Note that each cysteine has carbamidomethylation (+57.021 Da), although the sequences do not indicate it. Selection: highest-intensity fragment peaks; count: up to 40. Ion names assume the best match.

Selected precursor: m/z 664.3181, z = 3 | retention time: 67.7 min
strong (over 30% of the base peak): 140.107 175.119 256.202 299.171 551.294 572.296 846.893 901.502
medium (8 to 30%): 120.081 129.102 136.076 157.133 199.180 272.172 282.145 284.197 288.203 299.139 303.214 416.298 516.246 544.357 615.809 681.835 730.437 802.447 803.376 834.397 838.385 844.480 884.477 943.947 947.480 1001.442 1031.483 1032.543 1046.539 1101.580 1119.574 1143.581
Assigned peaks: y1 = 175.119, y2 = 303.214, y3 = 416.298, y4 = 544.357, y5 = 730.437, y6 = 844.480, y7 = 901.502, y8 = 1032.543, y9 = 1119.574, y11^2 = 681.835, y13^2 = 803.376, y14^2 = 846.893, b2 = 299.171, y7-17 = 884.477, y10-17^2 = 615.809, y14-17^2 = 838.385, b2-17 = 282.145
Proposed peptides: {"NK[Propionyl]SNEDQSMGNWQIKR": "fairly high, 90%"}
Elemental formula: C82H131N27O29S
Calculated monoisotopic mass: 1989.9327 Da
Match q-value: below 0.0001
From protein: Prelamin-A/C (LMNA, P02545)
Position in protein: 456-471
Taxon: Homo sapiens
Precursor neutral mass: 1989.932 Da

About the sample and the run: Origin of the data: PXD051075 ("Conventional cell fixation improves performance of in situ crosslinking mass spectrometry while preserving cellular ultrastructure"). Species listed for the study: Escherichia coli and Homo sapiens. Conditions of this sample: strain: A549; material: cells; treatment: 4% formaldehyde fixation; dose: 1 mM labeling reagent; time: 30 min labeling; medium: Ham's F-12K with 10% FBS. The digesting enzyme was trypsin. Spectra were recorded on Orbitrap Eclipse using HCD fragmentation.